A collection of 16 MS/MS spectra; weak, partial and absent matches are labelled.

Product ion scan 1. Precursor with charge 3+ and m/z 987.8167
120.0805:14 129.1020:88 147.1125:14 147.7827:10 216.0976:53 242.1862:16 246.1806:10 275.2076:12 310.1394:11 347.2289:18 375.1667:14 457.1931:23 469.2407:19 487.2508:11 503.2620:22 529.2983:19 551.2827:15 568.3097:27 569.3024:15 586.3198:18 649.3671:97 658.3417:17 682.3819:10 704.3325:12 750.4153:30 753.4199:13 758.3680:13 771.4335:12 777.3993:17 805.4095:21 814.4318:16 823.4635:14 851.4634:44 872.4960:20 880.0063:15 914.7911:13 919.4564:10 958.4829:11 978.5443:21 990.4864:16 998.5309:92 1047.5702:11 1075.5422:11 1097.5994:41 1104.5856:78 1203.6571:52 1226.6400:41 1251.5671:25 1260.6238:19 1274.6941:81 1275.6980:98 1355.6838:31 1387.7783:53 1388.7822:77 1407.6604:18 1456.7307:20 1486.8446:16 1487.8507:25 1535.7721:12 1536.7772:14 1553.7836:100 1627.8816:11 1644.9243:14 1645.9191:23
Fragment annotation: -
Assignment: unknown

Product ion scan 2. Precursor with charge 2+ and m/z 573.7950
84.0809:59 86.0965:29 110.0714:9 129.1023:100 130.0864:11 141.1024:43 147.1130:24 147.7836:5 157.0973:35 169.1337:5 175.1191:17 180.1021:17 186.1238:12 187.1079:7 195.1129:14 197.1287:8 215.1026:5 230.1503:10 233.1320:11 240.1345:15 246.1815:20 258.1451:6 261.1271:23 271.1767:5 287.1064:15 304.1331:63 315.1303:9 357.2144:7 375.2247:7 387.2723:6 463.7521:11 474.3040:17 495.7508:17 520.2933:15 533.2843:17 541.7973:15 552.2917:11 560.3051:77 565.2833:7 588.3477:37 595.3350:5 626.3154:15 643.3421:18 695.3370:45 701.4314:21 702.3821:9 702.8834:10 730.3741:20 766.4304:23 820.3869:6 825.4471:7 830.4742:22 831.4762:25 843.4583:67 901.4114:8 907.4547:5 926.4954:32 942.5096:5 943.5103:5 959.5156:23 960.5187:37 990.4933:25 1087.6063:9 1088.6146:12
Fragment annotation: -
Assignment: none found

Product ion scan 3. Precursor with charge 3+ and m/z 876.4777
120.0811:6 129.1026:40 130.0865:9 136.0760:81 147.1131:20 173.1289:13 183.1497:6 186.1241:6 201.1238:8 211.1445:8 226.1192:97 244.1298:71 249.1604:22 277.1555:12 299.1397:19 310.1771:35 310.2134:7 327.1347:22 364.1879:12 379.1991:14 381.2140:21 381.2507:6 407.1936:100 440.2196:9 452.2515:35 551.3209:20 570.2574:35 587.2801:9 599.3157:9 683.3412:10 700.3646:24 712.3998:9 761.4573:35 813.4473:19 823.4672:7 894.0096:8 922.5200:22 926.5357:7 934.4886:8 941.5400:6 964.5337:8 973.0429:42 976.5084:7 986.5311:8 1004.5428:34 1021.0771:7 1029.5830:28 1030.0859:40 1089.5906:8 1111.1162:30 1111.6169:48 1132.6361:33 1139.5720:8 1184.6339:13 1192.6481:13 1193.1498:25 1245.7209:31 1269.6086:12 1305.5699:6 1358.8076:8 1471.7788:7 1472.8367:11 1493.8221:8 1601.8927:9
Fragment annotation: 129.1026 y1-H2O | 130.0865 y1-NH3 | 136.0760 immonium Y | 147.1131 y1 | 183.1497 internal-PI-CO | 186.1241 internal-GK | 211.1445 internal-PI | 249.1604 internal-IY-CO | 277.1555 internal-IY | 299.1397 internal-YY-CO | 310.1771 y2 | 310.2134 internal-PIV | 327.1347 internal-YY | 364.1879 y3-NH3 | 381.2140 y3 | 381.2507 internal-PIVA | 440.2196 internal-IYY | 452.2515 y4 | 551.3209 y5 | 761.4573 y7 | 894.0096 y16^2 | 922.5200 y17^2 | 964.5337 y18-NH3^2 | 973.0429 y18^2 | 986.5311 y9-H2O | 1004.5428 y9 | 1021.0771 y19-NH3^2 | 1029.5830 y19^2 | 1030.0859 y19^2 isotope | 1111.1162 y20^2 | 1111.6169 y20^2 isotope | 1132.6361 y10 | 1192.6481 y21^2 | 1193.1498 y21^2 isotope | 1245.7209 y11 | 1358.8076 y12 | 1601.8927 y14
Assignment: [Acetyl]-SIYYITGGKENILKENPIVAAYK via the M+1 peak 99%
Chemical formula: C122H192N28O36 | Order not fixed by the main ion series: S1-I2, G8-K9, E10-N11, E15-N16, P17-I18

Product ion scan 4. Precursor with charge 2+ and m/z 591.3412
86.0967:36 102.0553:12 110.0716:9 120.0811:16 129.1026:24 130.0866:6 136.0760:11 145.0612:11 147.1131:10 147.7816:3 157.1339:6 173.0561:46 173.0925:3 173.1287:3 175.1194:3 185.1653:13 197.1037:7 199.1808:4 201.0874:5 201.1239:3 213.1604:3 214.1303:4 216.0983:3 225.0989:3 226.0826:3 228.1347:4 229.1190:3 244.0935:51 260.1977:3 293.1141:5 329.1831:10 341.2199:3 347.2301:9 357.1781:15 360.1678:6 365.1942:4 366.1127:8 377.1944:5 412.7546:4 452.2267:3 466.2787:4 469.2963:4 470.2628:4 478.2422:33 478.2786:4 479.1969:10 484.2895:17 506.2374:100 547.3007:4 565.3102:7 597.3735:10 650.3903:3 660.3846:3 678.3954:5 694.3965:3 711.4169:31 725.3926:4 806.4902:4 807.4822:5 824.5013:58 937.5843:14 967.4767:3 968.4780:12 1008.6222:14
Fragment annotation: 86.0967 immonium L/I | 102.0553 immonium E | 110.0716 immonium H | 129.1026 y1-H2O | 130.0866 y1-NH3 | 147.1131 y1 | 260.1977 y2 | 341.2199 internal-ILN | 347.2301 y3 | 365.1942 internal-NIH | 412.7546 y7^2 | 452.2267 internal-NIHS | 466.2787 y4-H2O | 469.2963 y8^2 | 478.2786 internal-LNIH | 484.2895 y4 | 597.3735 y5 | 694.3965 y6-NH3 | 711.4169 y6 | 806.4902 y7-H2O | 807.4822 y7-NH3 | 824.5013 y7 | 937.5843 y8 | 1008.6222 y9
Assignment: [Acetyl]-EAILNIHSLK via the M+2 peak 99%
Chemical formula: C53H90N14O16 | Order not fixed by the main ion series: none

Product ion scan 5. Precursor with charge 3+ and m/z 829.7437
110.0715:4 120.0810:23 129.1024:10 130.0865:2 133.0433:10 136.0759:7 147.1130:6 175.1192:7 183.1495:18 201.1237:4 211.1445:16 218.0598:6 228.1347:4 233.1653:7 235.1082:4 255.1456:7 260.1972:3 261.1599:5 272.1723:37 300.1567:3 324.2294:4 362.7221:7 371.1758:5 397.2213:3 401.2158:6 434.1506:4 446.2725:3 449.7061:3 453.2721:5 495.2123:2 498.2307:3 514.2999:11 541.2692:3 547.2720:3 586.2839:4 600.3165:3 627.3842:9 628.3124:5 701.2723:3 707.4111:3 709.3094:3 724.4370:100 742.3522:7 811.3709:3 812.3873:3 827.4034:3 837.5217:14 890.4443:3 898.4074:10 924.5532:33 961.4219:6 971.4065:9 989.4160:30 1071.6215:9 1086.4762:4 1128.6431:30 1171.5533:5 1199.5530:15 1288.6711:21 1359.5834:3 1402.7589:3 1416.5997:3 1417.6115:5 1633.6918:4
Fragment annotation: 110.0715 immonium H | 120.0810 immonium F | 133.0433 immonium C(cam) | 175.1192 y1 | 183.1495 internal-PL-CO | 201.1237 internal-SL | 211.1445 internal-PL | 218.0598 internal-C[Carbamidomethyl]G | 233.1653 a2 | 235.1082 internal-FS | 255.1456 y2-NH3 | 261.1599 b2 | 272.1723 y2 | 324.2294 internal-LPL | 362.7221 y6^2 | 371.1758 internal-C[Carbamidomethyl]PL | 401.2158 y3 | 453.2721 internal-PLIE | 495.2123 b8^2 | 514.2999 y4 | 600.3165 a5 | 627.3842 y5 | 628.3124 b5 | 707.4111 y6-NH3 | 724.4370 y6 | 742.3522 b6 | 811.3709 b7-H2O | 837.5217 y7 | 924.5532 y8 | 961.4219 a8 | 971.4065 b8-H2O | 989.4160 b8 | 1071.6215 y9 | 1086.4762 b9 | 1128.6431 y10 | 1171.5533 a10 | 1199.5530 b10 | 1288.6711 y11 | 1359.5834 b11 | 1416.5997 b12 | 1417.6115 b12 isotope | 1633.6918 b14-NH3
Assignment: LFTEHNSC[Carbamidomethyl]PLC[Carbamidomethyl]GFSLPLIEPR 99%
Chemical formula: C111H171N29O32S2 | Order not fixed by the main ion series: L1-F2, T3-H5, S7-C8

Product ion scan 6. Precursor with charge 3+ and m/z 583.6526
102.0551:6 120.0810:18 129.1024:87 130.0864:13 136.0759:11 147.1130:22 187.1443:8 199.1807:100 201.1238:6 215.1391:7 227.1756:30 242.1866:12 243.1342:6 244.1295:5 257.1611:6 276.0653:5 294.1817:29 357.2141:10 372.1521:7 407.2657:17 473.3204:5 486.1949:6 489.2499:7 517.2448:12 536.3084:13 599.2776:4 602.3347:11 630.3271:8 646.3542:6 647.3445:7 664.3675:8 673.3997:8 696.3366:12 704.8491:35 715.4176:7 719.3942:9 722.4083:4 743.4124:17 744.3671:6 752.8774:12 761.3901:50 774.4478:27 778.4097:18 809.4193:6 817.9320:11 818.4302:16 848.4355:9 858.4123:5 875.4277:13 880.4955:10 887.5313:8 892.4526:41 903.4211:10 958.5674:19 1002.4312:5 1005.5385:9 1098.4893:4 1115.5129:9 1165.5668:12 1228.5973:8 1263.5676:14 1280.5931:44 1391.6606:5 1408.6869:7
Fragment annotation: 102.0551 immonium E | 120.0810 immonium F | 129.1024 y1-H2O | 130.0864 y1-NH3 | 147.1130 y1 | 199.1807 a2 | 215.1391 internal-EL-CO | 227.1756 b2 | 242.1866 internal-IK | 243.1342 internal-EL | 244.1295 internal-KD | 276.0653 internal-DC[Carbamidomethyl] | 294.1817 y2 | 357.2141 internal-IKD | 372.1521 internal-NQE | 407.2657 y3 | 486.1949 internal-NNQE | 517.2448 internal-IKDC[Carbamidomethyl] | 536.3084 y4 | 646.3542 y5-H2O | 647.3445 y5-NH3 | 664.3675 y5 | 696.3366 y11-NH3^2 | 704.8491 y11^2 | 715.4176 a6 | 743.4124 b6 | 752.8774 y12-NH3^2 | 761.3901 y12^2 | 778.4097 y6 | 809.4193 y13-NH3^2 | 817.9320 y13^2 | 818.4302 y13^2 isotope | 875.4277 y7-NH3 | 892.4526 y7 | 1005.5385 y8 | 1165.5668 y9 | 1263.5676 y10-NH3 | 1280.5931 y10 | 1391.6606 y11-NH3 | 1408.6869 y11
Assignment: IIIKDC[Carbamidomethyl]INNQELFK via the M+1 peak 99%
Chemical formula: C78H130N20O23S | Order not fixed by the main ion series: none

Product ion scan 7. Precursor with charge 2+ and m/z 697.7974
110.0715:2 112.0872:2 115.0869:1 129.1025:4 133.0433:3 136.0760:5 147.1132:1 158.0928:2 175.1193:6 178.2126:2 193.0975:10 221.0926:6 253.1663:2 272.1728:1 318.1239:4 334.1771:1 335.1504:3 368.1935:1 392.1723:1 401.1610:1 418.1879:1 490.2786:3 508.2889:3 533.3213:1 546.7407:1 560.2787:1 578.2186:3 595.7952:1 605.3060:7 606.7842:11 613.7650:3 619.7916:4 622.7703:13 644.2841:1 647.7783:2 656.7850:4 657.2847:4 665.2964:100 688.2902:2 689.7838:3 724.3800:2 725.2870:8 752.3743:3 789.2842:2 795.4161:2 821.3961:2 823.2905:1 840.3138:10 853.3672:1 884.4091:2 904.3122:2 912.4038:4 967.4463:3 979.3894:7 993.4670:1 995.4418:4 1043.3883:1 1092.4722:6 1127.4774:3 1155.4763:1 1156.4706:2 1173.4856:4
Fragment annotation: 112.0872 immonium R-NH3 | 133.0433 immonium C(cam) | 136.0760 immonium Y | 158.0928 y1-NH3 | 175.1193 y1 | 193.0975 a2 | 221.0926 b2 | 318.1239 y2-NH3 | 334.1771 b3 | 335.1504 y2 | 418.1879 y3-CH4SO | 490.2786 b4 | 578.2186 y4-CH4SO | 605.3060 b5 | 665.2964 p-CH4SO^2 | 688.2902 p-H2O^2 | 724.3800 a6 | 725.2870 y5-CH4SO | 752.3743 b6 | 789.2842 y5 | 840.3138 y6-CH4SO | 884.4091 a7 | 904.3122 y6 | 912.4038 b7 | 995.4418 b8-CH4SO | 1043.3883 y7-NH3 | 1155.4763 b9-CH4SO | 1156.4706 y8-NH3
Assignment: GYLRDFC[Carbamidomethyl]M[Oxidation]C[Carbamidomethyl]R via the M+1 peak 99%
Chemical formula: C57H88N18O17S3 | Order not fixed by the main ion series: G1-Y2

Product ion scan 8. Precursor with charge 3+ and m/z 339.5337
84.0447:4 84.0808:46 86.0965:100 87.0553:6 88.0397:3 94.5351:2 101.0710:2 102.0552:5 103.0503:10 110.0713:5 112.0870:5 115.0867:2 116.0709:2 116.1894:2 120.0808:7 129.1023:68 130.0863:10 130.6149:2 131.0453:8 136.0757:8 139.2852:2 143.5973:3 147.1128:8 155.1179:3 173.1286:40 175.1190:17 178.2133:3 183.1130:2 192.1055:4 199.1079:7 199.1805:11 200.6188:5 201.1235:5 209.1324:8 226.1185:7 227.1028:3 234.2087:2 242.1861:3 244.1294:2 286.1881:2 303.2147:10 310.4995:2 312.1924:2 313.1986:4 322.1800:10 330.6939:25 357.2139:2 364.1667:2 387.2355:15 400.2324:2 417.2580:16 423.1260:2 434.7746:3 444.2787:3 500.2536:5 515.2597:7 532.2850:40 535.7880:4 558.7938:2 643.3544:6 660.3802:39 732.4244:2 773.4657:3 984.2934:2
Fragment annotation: 84.0808 immonium K-NH3 | 86.0965 immonium L/I | 87.0553 immonium N | 88.0397 immonium D | 102.0552 a1 | 112.0870 immonium R-NH3 | 143.5973 y2-NH3^2 | 175.1190 y1 | 200.6188 y3-NH3^2 | 209.1324 y3^2 | 242.1861 internal-IK | 244.1294 internal-KD | 286.1881 y2-NH3 | 303.2147 y2 | 322.1800 y5-NH3^2 | 330.6939 y5^2 | 357.2139 internal-IKD | 387.2355 y6^2 | 400.2324 y3-NH3 | 417.2580 y3 | 434.7746 y7-H2O^2 | 515.2597 y4-NH3 | 532.2850 y4 | 643.3544 y5-NH3 | 660.3802 y5 | 773.4657 y6
Assignment: [Acetyl]-SLIKDNKR via the M+1 peak 90%
Chemical formula: C43H78N14O14 | Order not fixed by the main ion series: S1-L2

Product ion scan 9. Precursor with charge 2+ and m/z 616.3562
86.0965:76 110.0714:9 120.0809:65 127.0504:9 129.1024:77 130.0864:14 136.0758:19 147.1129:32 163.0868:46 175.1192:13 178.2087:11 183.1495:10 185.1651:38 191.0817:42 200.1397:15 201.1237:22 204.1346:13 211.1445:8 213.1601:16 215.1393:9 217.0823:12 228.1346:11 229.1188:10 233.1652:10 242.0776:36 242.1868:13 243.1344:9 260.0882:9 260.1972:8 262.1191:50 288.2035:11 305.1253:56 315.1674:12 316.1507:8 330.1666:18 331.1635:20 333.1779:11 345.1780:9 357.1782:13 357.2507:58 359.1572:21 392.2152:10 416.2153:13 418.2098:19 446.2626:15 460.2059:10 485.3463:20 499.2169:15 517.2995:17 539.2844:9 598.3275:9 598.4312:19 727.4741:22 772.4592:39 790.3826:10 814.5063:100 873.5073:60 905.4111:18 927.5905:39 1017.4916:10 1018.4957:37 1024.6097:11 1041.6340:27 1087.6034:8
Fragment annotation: 86.0965 immonium L/I | 120.0809 immonium F | 129.1024 y1-H2O | 130.0864 y1-NH3 | 147.1129 y1 | 242.1868 y2-H2O | 260.1972 y2 | 316.1507 internal-N[Deamidated]LS | 330.1666 internal-LSE | 357.2507 y3 | 485.3463 y4 | 598.4312 y5 | 727.4741 y6 | 814.5063 y7 | 927.5905 y8 | 1024.6097 y9-H2O
Assignment: [Acetyl]-FN[Deamidated]LSEIKPIK 55%; else [Acetyl]-FNLSEIKPIK via the M+1 peak 35%

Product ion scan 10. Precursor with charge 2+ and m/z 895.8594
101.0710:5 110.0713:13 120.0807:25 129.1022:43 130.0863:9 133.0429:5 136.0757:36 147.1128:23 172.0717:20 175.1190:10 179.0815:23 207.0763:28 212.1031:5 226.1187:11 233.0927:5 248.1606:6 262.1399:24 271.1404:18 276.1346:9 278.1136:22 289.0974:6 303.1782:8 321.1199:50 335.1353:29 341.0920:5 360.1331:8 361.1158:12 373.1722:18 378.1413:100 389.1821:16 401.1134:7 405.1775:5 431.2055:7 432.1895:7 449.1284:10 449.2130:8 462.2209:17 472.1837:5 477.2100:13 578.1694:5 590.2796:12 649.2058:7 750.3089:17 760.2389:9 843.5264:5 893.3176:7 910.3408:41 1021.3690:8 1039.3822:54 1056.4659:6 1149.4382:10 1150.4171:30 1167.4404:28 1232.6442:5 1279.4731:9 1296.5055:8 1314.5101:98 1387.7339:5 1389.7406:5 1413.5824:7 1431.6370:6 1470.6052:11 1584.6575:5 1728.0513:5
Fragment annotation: 101.0710 immonium Q | 120.0807 immonium F | 129.1022 y1-H2O | 130.0863 y1-NH3 | 133.0429 immonium C(cam) | 136.0757 immonium Y | 147.1128 y1 | 262.1399 y2 | 276.1346 internal-FQ | 289.0974 internal-C[Carbamidomethyl]Q | 360.1331 internal-C[Carbamidomethyl]QA | 373.1722 y3-H2O | 405.1775 internal-FQE | 449.1284 internal-C[Carbamidomethyl]C[Carbamidomethyl]Q | 462.2209 y4 | 578.1694 internal-QEC[Carbamidomethyl]C[Carbamidomethyl] | 590.2796 y5 | 750.3089 y6 | 893.3176 y7-NH3 | 910.3408 y7 | 1021.3690 y8-H2O | 1039.3822 y8 | 1149.4382 y9-H2O | 1150.4171 y9-NH3 | 1167.4404 y9 | 1296.5055 y10-H2O | 1314.5101 y10 | 1413.5824 y11 | 1470.6052 y12
Assignment: [Acetyl]-YN[Deamidated]GVFQEC[Carbamidomethyl]C[Carbamidomethyl]QAEDK 90%
Chemical formula: C74H107N19O29S2 | Order not fixed by the main ion series: Y1-N2, A11-E12

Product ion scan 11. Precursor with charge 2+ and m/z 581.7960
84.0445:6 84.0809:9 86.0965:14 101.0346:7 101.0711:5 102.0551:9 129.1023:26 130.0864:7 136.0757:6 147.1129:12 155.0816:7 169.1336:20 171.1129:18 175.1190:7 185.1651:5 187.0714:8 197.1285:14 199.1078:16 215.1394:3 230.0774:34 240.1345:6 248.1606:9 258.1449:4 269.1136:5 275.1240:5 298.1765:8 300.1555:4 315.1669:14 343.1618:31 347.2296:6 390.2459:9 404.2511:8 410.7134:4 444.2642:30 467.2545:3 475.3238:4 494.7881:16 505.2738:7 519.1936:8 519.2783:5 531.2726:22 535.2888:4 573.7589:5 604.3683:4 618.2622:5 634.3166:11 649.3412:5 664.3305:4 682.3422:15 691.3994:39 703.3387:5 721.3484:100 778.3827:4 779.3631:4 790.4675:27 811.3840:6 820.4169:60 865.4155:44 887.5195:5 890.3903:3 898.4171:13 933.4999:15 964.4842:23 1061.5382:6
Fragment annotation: 84.0445 immonium E-H2O | 84.0809 immonium K-NH3 | 86.0965 immonium L/I | 102.0551 immonium E | 175.1190 y1 | 390.2459 y3 | 410.7134 y7^2 | 467.2545 y8^2 | 505.2738 y4 | 634.3166 y5 | 703.3387 y6-H2O | 721.3484 y6 | 820.4169 y7 | 933.4999 y8
Assignment: [Acetyl]-GELVSEDSKR via the M+1 peak 99%
Chemical formula: C47H80N14O20 | Order not fixed by the main ion series: G1-E2, S8-K9

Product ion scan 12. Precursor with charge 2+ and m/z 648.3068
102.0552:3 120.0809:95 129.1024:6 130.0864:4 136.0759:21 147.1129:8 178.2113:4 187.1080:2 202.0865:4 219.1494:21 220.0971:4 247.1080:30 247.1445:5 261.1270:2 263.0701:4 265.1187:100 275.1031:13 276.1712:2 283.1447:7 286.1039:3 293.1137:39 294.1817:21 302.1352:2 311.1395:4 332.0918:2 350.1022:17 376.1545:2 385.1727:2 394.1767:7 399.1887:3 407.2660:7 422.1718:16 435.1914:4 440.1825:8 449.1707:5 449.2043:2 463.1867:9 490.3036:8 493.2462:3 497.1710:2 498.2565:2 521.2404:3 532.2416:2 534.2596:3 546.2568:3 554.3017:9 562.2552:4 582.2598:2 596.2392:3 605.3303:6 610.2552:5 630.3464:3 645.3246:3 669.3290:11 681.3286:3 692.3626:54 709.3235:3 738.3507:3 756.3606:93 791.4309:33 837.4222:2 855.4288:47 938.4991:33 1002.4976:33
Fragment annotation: 102.0552 a1 | 120.0809 immonium F | 129.1024 y1-H2O | 130.0864 y1-NH3 | 136.0759 immonium Y | 147.1129 y1 | 187.1080 internal-VS | 219.1494 internal-FV-CO | 247.1445 internal-FV | 261.1270 internal-M[Oxidation]I | 263.0701 internal-DM[Oxidation] | 265.1187 a2 | 275.1031 b2-H2O | 276.1712 y2-H2O | 283.1447 internal-YF-CO | 293.1137 b2 | 294.1817 y2 | 302.1352 internal-VSD | 311.1395 internal-YF | 332.0918 internal-SDM[Oxidation]-H2O | 350.1022 internal-SDM[Oxidation] | 376.1545 internal-DM[Oxidation]I | 407.2660 y3 | 422.1718 b3-H2O | 440.1825 b3 | 449.1707 internal-VSDM[Oxidation] | 449.2043 internal-FVSD | 463.1867 internal-SDM[Oxidation]I | 490.3036 y4-CH4SO | 521.2404 b4-H2O | 554.3017 y4 | 605.3303 y5-CH4SO | 669.3290 y5 | 692.3626 y6-CH4SO | 738.3507 y6-H2O | 756.3606 y6 | 791.4309 y7-CH4SO | 837.4222 y7-H2O | 855.4288 y7 | 938.4991 y8-CH4SO | 1002.4976 y8
Assignment: EYFVSDM[Oxidation]IFK via the M+1 peak 99%
Chemical formula: C61H87N11O18S | Order not fixed by the main ion series: E1-Y2

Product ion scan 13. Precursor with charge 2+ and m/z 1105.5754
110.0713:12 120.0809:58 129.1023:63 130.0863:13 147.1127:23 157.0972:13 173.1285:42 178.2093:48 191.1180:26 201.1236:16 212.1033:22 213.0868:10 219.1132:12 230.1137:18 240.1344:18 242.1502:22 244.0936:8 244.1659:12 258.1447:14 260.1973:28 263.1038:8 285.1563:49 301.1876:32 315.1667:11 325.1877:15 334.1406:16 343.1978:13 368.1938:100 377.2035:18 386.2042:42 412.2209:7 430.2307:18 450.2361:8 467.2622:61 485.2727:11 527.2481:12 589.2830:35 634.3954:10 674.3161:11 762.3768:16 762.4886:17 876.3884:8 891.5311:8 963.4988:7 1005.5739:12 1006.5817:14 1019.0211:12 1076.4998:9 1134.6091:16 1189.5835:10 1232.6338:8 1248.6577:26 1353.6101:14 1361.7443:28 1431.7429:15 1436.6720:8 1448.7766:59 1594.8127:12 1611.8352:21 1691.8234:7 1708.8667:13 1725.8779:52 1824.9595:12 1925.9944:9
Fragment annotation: 120.0809 immonium F | 129.1023 y1-H2O | 130.0863 y1-NH3 | 147.1127 y1 | 173.1285 internal-TV-CO | 201.1236 internal-TV | 240.1344 internal-EK-H2O | 244.0936 internal-NE | 258.1447 internal-EK | 260.1973 y2 | 315.1667 internal-TVN | 634.3954 y5 | 762.3768 b6 | 762.4886 y6 | 891.5311 y7 | 963.4988 y16^2 | 1005.5739 y8 | 1006.5817 y8 isotope | 1019.0211 y17-H2O^2 | 1134.6091 y9 | 1248.6577 y10 | 1361.7443 y11 | 1431.7429 y12-NH3 | 1448.7766 y12 | 1594.8127 y13-NH3 | 1611.8352 y13 | 1708.8667 y14-NH3 | 1725.8779 y14 | 1824.9595 y15 | 1925.9944 y16
Assignment: [Acetyl]-IQ[Deamidated]TVNYSLNENEKNFILK 99%
Chemical formula: C99H156N24O33 | Order not fixed by the main ion series: I1-Q2, N14-I16

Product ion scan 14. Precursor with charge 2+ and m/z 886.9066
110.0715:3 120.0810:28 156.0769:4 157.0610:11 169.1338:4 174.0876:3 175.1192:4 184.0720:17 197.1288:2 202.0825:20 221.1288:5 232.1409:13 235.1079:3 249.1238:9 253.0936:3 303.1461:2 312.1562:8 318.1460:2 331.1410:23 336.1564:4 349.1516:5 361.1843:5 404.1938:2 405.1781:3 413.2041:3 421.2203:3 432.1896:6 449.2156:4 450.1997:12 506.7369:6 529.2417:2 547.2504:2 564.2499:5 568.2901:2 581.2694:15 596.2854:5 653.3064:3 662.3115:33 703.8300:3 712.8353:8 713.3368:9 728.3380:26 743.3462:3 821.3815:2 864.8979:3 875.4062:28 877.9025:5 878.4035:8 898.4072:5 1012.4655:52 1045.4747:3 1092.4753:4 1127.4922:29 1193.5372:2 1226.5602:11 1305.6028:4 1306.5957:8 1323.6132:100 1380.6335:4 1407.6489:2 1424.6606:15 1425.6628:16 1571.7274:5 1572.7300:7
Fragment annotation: -
Assignment: unassigned

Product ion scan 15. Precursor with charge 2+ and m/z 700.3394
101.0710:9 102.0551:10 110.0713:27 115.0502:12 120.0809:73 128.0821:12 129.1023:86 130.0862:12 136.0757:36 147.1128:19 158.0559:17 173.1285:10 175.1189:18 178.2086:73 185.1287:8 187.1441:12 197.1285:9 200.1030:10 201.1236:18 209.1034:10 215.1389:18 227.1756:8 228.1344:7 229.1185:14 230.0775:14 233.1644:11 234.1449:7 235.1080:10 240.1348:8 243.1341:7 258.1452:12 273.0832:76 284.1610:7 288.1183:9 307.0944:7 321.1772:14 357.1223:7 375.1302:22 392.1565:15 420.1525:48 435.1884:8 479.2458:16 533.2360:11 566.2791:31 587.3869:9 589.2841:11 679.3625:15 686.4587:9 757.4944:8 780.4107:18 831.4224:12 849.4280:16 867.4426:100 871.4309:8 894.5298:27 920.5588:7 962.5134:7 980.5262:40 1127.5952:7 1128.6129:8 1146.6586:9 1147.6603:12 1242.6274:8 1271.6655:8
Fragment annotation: 120.0809 immonium F | 129.1023 y1-H2O | 130.0862 y1-NH3 | 147.1128 y1 | 234.1449 y2 | 321.1772 y3 | 479.2458 y5 | 566.2791 y6 | 679.3625 y7 | 780.4107 y8 | 849.4280 y9-H2O | 867.4426 y9 | 962.5134 y10-H2O | 980.5262 y10 | 1127.5952 y11 | 1128.6129 y11 isotope | 1242.6274 y12
Assignment: [Acetyl]-N[Deamidated]DFISTLSSASSK 90%
Chemical formula: C59H94N14O25 | Order not fixed by the main ion series: S9-A10

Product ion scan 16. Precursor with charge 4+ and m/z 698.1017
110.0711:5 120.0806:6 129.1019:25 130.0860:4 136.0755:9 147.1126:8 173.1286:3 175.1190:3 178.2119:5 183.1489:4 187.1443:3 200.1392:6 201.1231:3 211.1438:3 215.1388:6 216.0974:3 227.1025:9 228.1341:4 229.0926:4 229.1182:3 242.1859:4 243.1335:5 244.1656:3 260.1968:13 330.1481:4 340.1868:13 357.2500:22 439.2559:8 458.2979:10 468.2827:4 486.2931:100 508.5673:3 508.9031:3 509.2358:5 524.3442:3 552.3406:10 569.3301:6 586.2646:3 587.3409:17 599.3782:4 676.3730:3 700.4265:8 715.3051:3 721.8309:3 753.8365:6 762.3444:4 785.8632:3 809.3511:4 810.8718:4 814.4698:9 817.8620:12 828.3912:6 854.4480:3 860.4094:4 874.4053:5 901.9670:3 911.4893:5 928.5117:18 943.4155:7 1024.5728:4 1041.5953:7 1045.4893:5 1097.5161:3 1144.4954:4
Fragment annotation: 110.0711 immonium H | 129.1019 a2 | 130.0860 y1-NH3 | 136.0755 immonium Y | 147.1126 y1 | 183.1489 internal-PL-CO | 200.1392 internal-LN-CO | 201.1231 internal-LD-CO | 211.1438 internal-PL | 215.1388 internal-EL-CO | 228.1341 internal-LN | 229.0926 internal-NN | 229.1182 internal-LD | 242.1859 y2-H2O | 243.1335 internal-EL | 260.1968 y2 | 357.2500 y3 | 458.2979 y4 | 509.2358 internal-EHEL | 569.3301 y5-H2O | 586.2646 b5 | 587.3409 y5 | 700.4265 y6 | 715.3051 b6 | 753.8365 b13^2 | 809.3511 b14-NH3^2 | 814.4698 y7 | 817.8620 b14^2 | 828.3912 b7 | 874.4053 b15^2 | 911.4893 y8-NH3 | 928.5117 y8 | 943.4155 b8 | 1024.5728 y9-NH3 | 1041.5953 y9 | 1144.4954 b10
Assignment: VGYEHELDSNKSM[Oxidation]QILNNIETPLK via the M+1 peak 99%
Chemical formula: C120H194N32O42S | Order not fixed by the main ion series: V1-H5, S9-N10, K11-M13

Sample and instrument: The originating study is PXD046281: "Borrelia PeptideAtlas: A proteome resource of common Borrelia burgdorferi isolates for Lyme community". The sample under study is from Borreliella burgdorferi.